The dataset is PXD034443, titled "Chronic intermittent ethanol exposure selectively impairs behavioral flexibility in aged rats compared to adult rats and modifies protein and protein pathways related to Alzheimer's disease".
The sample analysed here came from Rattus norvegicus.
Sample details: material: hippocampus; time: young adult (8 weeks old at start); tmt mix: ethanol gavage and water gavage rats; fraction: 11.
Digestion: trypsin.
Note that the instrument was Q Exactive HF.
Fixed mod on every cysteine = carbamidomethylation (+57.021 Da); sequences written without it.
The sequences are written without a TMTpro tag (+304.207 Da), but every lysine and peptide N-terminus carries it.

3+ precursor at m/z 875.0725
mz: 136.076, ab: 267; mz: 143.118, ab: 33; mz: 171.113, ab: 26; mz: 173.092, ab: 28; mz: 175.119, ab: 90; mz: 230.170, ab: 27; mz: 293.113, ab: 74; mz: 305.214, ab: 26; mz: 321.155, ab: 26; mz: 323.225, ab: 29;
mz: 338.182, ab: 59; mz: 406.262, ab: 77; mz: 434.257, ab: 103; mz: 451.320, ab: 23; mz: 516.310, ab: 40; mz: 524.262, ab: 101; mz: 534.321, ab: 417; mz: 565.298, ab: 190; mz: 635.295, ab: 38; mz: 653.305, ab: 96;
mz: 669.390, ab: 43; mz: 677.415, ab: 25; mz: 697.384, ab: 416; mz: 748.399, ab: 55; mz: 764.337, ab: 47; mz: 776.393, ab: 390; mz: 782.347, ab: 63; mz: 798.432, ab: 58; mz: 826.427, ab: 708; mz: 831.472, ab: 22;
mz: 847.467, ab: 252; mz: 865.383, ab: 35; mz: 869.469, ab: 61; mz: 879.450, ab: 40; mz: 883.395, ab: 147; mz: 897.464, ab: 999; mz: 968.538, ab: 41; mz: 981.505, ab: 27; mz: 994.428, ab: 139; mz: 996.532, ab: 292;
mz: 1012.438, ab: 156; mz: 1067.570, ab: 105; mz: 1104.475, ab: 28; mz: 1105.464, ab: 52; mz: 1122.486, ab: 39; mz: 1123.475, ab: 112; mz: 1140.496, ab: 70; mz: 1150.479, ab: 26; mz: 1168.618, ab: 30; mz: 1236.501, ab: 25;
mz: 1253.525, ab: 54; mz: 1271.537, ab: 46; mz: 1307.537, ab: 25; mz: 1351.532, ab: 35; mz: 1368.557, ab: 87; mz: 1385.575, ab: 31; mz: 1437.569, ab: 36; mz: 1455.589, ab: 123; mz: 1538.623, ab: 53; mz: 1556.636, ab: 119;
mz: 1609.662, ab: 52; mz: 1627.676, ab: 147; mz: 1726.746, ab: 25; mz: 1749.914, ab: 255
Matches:
  TQYEAVATSN[Ammonia-loss]MQETEEWYR | moderate
Observed mass: 2622.196 Da
Peak annotations: 175.12 -> y1, 338.18 -> y2, 524.26 -> y3, 653.31 -> y4, 782.35 -> y5, 883.40 -> y6, 1012.44 -> y7, 1140.50 -> y8, 1271.54 -> y9, 1368.56 -> y10, 1455.59 -> y11, 1556.64 -> y12, 1627.68 -> y13, 1726.75 -> y14, 406.26 -> b1, 534.32 -> b2, 697.38 -> b3, 826.43 -> b4, 897.46 -> b5, 996.53 -> b6, 1067.57 -> b7, 1168.62 -> b8, 321.16 -> y2-NH3, 635.30 -> y4-H2O, 764.34 -> y5-H2O, 865.38 -> y6-H2O, 994.43 -> y7-H2O, 1122.49 -> y8-H2O, 1123.48 -> y8-NH3, 1253.53 -> y9-H2O, 1351.53 -> y10-NH3, 1437.57 -> y11-H2O, 1538.62 -> y12-H2O, 1609.66 -> y13-H2O, 516.31 -> b2-H2O, 879.45 -> b5-H2O, 669.39 -> a3, 798.43 -> a4, 869.47 -> a5, 968.54 -> a6, 143.12 -> int AV-CO, 171.11 -> int AV, 173.09 -> int AT, 293.11 -> int YE, 136.08 -> imm. Y, 305.21 -> intact tag